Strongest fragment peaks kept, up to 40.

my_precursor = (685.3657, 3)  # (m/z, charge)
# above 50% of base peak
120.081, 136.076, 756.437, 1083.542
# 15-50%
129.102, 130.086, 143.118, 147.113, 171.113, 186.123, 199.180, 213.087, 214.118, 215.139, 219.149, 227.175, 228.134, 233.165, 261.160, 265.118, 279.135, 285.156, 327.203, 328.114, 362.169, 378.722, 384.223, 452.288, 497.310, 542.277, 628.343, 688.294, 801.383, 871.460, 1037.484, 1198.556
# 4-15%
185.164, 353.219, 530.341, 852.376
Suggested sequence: LGINVIFVDPDDPENIRK (highly likely)
PTMs: none
Precursor error: -4.4 ppm
Cleavages seen: 7 of 17
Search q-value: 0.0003
Precursor neutral mass: 2053.075 Da
Residues the ladder does not order: L1-G2, I3-V5, I6-D9, P10-D11, P13-E14, N15-R17
Identified fragments: 120.081: F immonium; 129.102: y1-H2O; 130.086: y1-NH3; 143.118: a2; 147.113: y1; 171.113: b2; 285.156: internal-GIN; 327.203: internal-INV; 328.114: internal-DPD; 362.169: internal-FVD; 378.722: y6²⁺; 384.223: internal-GINV; 497.310: b5; 530.341: y4; 542.277: y9²⁺; 756.437: y6; 871.460: y7; 1083.542: y9

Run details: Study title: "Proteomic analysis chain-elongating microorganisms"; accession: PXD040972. Experimental condition: organism: Clostridium kluyveri-dominated enrichment culture; material: cell pellet; medium: mineral medium. Proteins were subjected to digestion with trypsin. The instrument was Q Exactive, and the fragmentation method was HCD.